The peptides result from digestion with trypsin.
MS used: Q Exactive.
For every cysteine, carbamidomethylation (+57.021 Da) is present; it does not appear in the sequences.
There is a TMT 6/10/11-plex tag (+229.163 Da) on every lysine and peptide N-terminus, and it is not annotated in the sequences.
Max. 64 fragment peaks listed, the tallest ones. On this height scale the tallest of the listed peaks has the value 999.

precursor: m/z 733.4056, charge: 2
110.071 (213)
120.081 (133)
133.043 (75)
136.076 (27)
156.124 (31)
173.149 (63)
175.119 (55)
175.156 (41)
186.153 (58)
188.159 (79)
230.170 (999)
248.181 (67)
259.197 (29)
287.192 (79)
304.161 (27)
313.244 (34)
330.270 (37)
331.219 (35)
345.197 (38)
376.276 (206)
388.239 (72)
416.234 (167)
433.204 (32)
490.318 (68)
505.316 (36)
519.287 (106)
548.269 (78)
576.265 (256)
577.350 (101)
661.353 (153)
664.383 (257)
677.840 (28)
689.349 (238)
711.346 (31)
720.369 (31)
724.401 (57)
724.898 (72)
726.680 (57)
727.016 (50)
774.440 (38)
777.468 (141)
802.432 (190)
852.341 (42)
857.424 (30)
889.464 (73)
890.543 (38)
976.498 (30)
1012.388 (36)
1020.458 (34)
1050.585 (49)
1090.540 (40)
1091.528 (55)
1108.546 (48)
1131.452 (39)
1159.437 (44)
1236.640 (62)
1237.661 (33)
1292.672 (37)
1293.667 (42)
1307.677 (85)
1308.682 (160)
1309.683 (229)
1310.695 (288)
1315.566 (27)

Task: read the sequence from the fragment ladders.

The precursor sits at m/z 733.4056 with charge 2+, so the neutral mass is 1464.797 Da.

y-ion ladder, read starting at the C-terminus, from H2O plus a proton (19.018):
y1 376.276: +357.258 = K(+229.16)
y2 490.318: +114.042 = N
y3 577.350: +87.032 = S
y4 664.383: +87.033 = S
y5 777.468: +113.085 = L/I
y6 890.543: +113.075 = L/I
y7 1050.585: +160.042 = C(+57.02)
The last y ion falls 415.22 short of MH+, which corresponds to a gap that may be A + D, or E + G, after taking off the terminal +229.16 (this step gives no order)

b ladder as read from the N-terminus, with a proton (1.007) as the base:
b1 287.192: +286.185 = G with the terminal +229.16
b2 416.234: +129.042 = E
b3 576.265: +160.031 = C(+57.02)
b4 689.349: +113.084 = L/I
b5 802.432: +113.083 = L/I
b6 889.464: +87.032 = S
b7 976.498: +87.034 = S
b8 1090.540: +114.042 = N
How far from the last b ion to MH+ minus water? 357.25 = K(+229.16)

GECIISSNK matches; calculated mass 1464.801 Da. The steps do not tell L from I, so the letters chosen there are not shown by the ladders.

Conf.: almost certain
Peak assignments:
- imm(C(cam)), 133.043
- intact tag, 230.170
- a1, 259.197
- b1, 287.192
- y1, 376.276
- a2, 388.239
- b2, 416.234
- y2, 490.318
- a3, 548.269
- b3, 576.265
- y3, 577.350
- a4, 661.353
- y4, 664.383
- b4, 689.349
- precursor-H2O++, 724.401
- precursor-NH3++, 724.898
- a5, 774.440
- y5, 777.468
- b5, 802.432
- b6, 889.464
- y6, 890.543
- b7, 976.498
- y7, 1050.585
- b8, 1090.540